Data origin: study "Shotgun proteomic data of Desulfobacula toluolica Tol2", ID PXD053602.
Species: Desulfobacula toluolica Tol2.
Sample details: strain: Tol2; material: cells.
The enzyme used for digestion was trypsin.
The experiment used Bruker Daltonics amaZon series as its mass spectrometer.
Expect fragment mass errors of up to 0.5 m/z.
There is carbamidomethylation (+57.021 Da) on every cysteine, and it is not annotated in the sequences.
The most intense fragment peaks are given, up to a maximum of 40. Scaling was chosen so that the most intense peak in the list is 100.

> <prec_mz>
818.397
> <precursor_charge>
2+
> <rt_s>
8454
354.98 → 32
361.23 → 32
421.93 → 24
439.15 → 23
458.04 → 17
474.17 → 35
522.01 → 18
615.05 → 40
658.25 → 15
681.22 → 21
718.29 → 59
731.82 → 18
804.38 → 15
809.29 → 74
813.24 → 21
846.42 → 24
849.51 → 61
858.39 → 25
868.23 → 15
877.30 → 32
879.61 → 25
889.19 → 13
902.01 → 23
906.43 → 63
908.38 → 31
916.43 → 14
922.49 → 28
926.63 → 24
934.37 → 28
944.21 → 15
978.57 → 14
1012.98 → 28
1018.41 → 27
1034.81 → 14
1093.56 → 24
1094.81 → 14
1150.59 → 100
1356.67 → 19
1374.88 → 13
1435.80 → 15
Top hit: SIDGLGDEFEVIVDK
Match confidence: near certain, 99%
Chemical formula: C72H114N16O27
Monoisotopic mass: 1634.8039 Da
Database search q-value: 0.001
Organism: Desulfobacula toluolica
Order taken from the database: S1-I2, D3-L5, E10-V11, V13-K15
Ion assignments: 361.23 is y3 | 474.17 is y4 | 658.25 is b7 | 718.29 is y13 2+ | 809.29 is prec-H2O 2+ | 849.51 is y7 | 916.43 is b9-H2O | 934.37 is b9 | 978.57 is y8 | 1093.56 is y9 | 1150.59 is y10 | 1356.67 is b13-H2O | 1435.80 is y13